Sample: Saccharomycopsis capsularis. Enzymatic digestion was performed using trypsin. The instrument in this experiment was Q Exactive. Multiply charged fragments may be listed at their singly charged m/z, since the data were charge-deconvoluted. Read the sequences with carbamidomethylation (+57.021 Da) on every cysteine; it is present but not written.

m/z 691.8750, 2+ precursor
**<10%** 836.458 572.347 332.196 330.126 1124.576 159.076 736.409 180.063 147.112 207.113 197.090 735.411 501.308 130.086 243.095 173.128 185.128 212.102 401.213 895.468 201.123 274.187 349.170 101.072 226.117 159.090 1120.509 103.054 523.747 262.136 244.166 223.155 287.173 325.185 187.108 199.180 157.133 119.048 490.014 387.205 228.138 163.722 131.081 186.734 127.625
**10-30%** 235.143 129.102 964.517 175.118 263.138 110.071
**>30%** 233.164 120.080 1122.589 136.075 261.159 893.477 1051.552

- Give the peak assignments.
  F immonium = 120.080; internal AS-CO = 131.081; Y immonium = 136.075; internal IA-CO = 157.133; internal AS = 159.076; y1 = 175.118; internal IA = 185.128; a2 = 233.164; b2 = 261.159; y2 = 274.187; b3 = 332.196; b4-H2O = 401.213; y4 = 501.308; y5 = 572.347; y6 = 735.411; y7 = 836.458; y8 = 893.477; y9 = 964.517; y10 = 1051.552; y11 = 1122.589

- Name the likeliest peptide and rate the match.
  FIASAGTYANLVR (confidence 99%)

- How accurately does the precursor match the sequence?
  With a calculated m/z of 691.8750, the error comes to 0.0 ppm.